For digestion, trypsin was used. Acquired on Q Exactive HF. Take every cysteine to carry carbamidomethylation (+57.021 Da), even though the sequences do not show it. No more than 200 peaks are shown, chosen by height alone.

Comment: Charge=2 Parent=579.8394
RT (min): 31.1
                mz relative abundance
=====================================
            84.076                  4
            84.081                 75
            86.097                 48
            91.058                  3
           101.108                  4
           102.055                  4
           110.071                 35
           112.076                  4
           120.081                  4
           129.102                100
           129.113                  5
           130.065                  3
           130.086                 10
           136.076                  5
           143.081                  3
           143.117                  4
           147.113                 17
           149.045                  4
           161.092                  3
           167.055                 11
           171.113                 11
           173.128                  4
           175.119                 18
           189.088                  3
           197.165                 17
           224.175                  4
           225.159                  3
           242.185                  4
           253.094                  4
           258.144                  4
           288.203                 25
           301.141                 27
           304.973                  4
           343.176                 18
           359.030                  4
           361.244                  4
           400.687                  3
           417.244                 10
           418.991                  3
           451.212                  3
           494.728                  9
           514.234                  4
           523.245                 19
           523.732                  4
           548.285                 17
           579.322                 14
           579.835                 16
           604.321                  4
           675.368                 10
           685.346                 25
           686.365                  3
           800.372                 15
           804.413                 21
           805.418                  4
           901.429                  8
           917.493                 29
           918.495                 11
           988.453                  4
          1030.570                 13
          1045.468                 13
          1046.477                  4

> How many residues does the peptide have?
10 residues in total.

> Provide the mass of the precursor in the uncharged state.
Evaluating 2 × (m/z − 1.00728) gives 1157.664 Da.

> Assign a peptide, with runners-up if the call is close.
1) KLIEANETLK | 99%

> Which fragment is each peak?
84.081 = immonium K-NH3; 86.097 = immonium L/I; 101.108 = a1; 102.055 = immonium E; 129.102 = y1-H2O; 130.086 = y1-NH3; 147.113 = y1; 224.175 = b2-H2O; 225.159 = b2-NH3; 242.185 = b2; 361.244 = y3; 579.835 = p++; 604.321 = y5; 675.368 = y6; 804.413 = y7; 805.418 = y7 isotope; 917.493 = y8; 918.495 = y8 isotope; 1030.570 = y9

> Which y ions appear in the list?
y1, y3, y5, y6, y7, y8 and y9.

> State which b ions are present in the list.
b2.

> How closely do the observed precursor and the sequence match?
The deviation from the calculated m/z of 579.8401 is -1.2 ppm.

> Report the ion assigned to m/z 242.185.
The ion b2 gives the peak at m/z 242.185; it corresponds to the first 2 residues (KL), charge 1+.